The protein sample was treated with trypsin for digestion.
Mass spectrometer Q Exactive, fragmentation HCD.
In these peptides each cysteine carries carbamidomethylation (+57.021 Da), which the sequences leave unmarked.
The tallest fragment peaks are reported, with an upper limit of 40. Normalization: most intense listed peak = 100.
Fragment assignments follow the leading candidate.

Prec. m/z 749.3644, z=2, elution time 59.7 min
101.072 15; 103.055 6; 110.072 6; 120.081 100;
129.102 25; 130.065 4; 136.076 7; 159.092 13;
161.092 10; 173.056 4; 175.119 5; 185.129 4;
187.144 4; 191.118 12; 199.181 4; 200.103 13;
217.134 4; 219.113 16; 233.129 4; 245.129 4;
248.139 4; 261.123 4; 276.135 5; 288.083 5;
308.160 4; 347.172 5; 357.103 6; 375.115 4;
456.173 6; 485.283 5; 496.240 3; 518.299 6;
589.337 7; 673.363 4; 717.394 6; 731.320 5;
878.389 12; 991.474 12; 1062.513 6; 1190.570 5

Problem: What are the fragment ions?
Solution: y2 161.092; y3 308.160; b2 173.056; b3 288.083; b4 375.115; b7 731.320; b8 878.389; b9 991.474; b9²⁺ 496.240; b10 1062.513; b11 1190.570; b4-H2O 357.103; b5-H2O 456.173; internal-LA 185.129; internal-FA-CO 191.118; internal-AQ 200.103; internal-FA 219.113; internal-QF-CO 248.139; internal-QF 276.135; internal-AQF 347.172; internal-KEFL 518.299; imm Q 101.072; imm F 120.081

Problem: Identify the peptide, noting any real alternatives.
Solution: DGDSVKEFLAQFAA
Est. probability: 0.99